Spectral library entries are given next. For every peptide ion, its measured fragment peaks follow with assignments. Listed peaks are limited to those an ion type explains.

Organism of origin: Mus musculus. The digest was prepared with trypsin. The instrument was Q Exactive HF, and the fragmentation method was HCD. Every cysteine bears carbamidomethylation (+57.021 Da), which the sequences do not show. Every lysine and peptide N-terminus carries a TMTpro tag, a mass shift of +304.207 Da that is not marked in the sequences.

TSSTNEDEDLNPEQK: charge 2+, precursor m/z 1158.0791
305.214  39 <intact tag>
406.262  32 <b1>
451.320  67 <y1>
475.284  7 <b2-H2O>
493.294  17 <b2>
552.331  7 <a3>
561.369  7 <y2-H2O>
562.316  7 <b3-H2O>
562.352  20 <y2-NH3>
579.379  32 <y2>
580.327  10 <b3>
663.366  8 <b4-H2O>
681.376  8 <b4>
708.421  7 <y3>
795.417  15 <b5>
805.475  100 <y4>
919.518  12 <y5>
924.460  12 <b6>
1032.599  9 <y6>
1039.487  28 <b7>
1168.528  8 <b8>
1265.545  6 <b9-H2O>
1283.555  42 <b9>
1396.636  7 <b10>
1510.683  13 <b11>
Certainty: secure